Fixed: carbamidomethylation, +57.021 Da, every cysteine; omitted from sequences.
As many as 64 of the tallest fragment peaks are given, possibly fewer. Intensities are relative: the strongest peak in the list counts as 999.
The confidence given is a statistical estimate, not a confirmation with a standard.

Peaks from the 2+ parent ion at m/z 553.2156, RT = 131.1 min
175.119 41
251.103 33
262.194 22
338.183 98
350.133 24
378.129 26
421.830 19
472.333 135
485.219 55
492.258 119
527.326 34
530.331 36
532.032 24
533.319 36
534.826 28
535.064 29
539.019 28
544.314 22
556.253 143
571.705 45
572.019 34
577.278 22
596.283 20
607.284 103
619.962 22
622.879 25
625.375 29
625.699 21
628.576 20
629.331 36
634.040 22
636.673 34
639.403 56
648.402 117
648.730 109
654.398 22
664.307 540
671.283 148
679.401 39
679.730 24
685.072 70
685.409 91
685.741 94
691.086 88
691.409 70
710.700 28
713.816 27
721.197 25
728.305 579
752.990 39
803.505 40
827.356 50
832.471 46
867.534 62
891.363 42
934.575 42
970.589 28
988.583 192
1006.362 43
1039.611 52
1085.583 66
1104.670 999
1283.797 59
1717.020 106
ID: (+42.01)-GDYGDAYM(+15.99)R, probability 0.98
Precursor mass error: -1.4 ppm
Cleavages seen: 6 of 8
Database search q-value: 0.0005
Observed mass: 1104.417 Da
Order not fixed by the main ion series: G1-D2, Y7-M8
Peak labels:
y6	728.305
y6-CH4SO	664.307
y5	671.283
y4	556.253
y4-CH4SO	492.258
y5-CH4SO	607.284
y3	485.219
y7	891.363
y1	175.119
b3	378.129
a3	350.133

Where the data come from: This one is from Physcomitrium patens. The protein sample was treated with trypsin for digestion. Instrument: LTQ Orbitrap Velos.